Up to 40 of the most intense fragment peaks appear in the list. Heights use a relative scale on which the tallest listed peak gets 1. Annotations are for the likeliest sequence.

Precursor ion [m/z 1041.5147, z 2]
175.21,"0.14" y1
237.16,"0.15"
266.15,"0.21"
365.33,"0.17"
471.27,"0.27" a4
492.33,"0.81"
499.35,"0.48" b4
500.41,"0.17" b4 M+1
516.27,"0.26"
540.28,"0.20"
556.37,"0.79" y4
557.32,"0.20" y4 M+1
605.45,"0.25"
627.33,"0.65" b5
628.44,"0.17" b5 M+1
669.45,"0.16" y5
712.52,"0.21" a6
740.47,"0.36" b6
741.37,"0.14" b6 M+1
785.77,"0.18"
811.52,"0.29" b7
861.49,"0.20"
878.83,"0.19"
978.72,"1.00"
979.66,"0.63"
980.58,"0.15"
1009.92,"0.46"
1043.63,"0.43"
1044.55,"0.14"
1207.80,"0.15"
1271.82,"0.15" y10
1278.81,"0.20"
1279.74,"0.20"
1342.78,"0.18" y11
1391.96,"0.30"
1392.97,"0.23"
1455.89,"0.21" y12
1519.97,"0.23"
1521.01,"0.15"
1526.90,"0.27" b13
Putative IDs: {"FDVHQLANDPYLLPHM(+15.99)R": "90%"}
Chemical formula: C94H140N26O26S
Error: -0.2 ppm
Intensity explained: 41%
Backbone bonds with an ion: 7 of 16
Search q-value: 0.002
From protein: Serine/threonine-protein kinase tousled-like 1 (TLK1, Q9UKI8)
Position in protein: 723-739
Species: Homo sapiens
Measured neutral mass: 2081.015 Da

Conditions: Taxonomy: Homo sapiens. Sample conditions: strain: HEK293T; material: cells; treatment: tandem affinity purification with SFB-TLK1 bait; extract: streptavidin and S-protein affinity purified complexes. The protein sample was treated with trypsin for digestion. Acquisition instrument: Orbitrap Fusion Lumos. Expect fragment mass errors of up to 0.5 m/z.